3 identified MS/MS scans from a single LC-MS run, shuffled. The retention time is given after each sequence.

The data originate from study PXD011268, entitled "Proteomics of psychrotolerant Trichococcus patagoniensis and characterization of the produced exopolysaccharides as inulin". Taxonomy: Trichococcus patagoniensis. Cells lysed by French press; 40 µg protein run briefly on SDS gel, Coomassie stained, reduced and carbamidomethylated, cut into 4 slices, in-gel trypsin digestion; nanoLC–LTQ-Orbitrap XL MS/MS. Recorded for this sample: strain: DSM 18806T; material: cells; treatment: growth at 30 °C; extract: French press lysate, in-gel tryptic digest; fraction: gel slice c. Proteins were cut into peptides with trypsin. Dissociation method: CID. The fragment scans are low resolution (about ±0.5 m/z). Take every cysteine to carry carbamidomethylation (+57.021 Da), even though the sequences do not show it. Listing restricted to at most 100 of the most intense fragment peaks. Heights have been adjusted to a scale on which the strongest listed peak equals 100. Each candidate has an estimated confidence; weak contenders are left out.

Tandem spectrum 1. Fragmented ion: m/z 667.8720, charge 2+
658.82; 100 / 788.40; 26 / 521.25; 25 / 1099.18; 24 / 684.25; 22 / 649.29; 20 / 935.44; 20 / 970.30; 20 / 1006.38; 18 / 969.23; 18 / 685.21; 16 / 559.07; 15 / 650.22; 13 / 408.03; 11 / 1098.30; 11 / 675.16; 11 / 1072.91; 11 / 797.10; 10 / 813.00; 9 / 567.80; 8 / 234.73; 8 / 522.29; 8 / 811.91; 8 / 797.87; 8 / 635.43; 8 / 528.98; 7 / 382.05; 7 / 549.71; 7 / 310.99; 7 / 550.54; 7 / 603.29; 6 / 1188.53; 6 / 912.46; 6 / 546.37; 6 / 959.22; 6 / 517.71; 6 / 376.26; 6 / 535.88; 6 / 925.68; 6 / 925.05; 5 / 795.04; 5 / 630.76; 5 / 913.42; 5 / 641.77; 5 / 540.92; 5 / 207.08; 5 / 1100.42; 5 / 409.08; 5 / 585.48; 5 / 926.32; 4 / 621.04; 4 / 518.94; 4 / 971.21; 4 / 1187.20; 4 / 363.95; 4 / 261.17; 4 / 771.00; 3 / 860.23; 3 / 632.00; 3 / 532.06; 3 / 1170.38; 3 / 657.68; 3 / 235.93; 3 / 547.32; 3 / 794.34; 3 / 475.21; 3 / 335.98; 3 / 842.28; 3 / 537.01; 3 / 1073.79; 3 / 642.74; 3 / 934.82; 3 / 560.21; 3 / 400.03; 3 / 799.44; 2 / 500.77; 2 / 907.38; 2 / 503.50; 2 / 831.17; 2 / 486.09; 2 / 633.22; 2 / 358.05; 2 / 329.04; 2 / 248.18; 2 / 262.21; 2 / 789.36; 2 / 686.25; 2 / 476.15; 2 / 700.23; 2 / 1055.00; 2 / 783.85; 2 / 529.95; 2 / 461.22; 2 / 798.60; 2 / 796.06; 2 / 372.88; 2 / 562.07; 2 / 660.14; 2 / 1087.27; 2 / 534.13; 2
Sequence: EAQAFIEAVKTK
How sure: 0.99
Fragment assignments: [(310.99, "b3-H2O"), (329.04, "b3"), (358.05, "y3-H2O"), (376.26, "y3"), (382.05, "b4-H2O"), (400.03, "b4"), (475.21, "y4"), (546.37, "y5"), (567.80, "y10++"), (658.82, "prec-H2O++"), (675.16, "y6"), (788.40, "y7"), (842.28, "b8-H2O"), (860.23, "b8"), (935.44, "y8"), (959.22, "b9"), (1006.38, "y9")]
Retention time: 24.2 min

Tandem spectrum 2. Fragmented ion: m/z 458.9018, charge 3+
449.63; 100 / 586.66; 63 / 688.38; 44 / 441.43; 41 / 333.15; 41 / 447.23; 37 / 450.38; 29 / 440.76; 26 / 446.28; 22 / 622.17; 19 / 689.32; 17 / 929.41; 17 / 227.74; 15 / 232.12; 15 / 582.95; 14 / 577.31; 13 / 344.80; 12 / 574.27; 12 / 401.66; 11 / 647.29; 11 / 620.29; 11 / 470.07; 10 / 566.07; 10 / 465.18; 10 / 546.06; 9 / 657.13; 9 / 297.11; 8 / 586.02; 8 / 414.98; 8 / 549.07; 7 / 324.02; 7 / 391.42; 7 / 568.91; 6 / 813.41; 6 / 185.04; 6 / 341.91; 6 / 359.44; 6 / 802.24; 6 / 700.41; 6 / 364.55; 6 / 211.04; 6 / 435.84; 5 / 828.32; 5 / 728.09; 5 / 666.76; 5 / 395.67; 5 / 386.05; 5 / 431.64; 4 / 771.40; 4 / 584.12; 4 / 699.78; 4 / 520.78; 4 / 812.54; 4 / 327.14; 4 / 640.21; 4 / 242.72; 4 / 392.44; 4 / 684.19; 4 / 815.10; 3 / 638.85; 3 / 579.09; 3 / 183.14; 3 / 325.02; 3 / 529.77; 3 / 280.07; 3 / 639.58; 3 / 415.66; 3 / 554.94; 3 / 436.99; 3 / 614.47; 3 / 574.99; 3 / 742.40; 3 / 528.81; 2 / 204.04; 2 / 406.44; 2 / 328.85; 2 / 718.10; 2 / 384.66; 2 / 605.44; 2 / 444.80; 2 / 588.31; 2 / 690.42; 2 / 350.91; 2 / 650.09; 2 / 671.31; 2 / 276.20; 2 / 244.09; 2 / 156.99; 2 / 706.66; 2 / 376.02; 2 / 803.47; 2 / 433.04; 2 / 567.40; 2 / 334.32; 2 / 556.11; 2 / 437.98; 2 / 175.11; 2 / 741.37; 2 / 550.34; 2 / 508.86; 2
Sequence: LANETGAATVNEGK
How sure: 0.98
Fragment assignments: [(185.04, "b2"), (204.04, "y2"), (333.15, "y3"), (447.23, "y4"), (465.18, "b10++ or y10-H2O++"), (577.31, "b12-H2O++"), (586.66, "b12++"), (647.29, "y6"), (929.41, "y10-H2O")]
Retention time: 12.2 min

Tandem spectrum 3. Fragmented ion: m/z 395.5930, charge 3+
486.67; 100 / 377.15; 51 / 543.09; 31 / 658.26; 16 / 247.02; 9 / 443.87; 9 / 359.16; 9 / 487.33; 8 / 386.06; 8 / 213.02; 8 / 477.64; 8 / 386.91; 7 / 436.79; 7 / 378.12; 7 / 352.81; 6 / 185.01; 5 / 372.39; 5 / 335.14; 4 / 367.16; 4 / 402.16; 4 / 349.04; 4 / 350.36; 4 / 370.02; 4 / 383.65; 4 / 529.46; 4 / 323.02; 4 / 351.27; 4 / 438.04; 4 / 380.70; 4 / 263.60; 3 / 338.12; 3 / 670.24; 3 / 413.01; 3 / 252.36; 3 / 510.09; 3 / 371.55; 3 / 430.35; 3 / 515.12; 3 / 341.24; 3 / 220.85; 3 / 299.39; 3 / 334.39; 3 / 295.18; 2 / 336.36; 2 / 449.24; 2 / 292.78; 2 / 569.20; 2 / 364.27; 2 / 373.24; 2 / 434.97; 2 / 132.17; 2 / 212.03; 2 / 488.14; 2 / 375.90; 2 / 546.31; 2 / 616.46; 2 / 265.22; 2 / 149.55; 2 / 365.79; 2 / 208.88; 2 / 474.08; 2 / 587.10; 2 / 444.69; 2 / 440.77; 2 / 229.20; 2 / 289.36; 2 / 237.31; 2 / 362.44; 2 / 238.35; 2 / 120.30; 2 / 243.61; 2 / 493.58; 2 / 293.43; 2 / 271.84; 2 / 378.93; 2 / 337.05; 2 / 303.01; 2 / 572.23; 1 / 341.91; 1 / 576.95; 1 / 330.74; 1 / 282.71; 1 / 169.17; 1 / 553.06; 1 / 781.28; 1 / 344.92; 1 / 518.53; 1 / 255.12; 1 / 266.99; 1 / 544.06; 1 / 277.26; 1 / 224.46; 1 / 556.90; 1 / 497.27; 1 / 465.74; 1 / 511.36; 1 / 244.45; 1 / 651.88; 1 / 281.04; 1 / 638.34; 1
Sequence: VLLDKTIALAK
How sure: 0.99
Fragment assignments: [(213.02, "b2"), (402.16, "y4"), (430.35, "y8++"), (486.67, "y9++"), (543.09, "y10++")]
Retention time: 28.6 min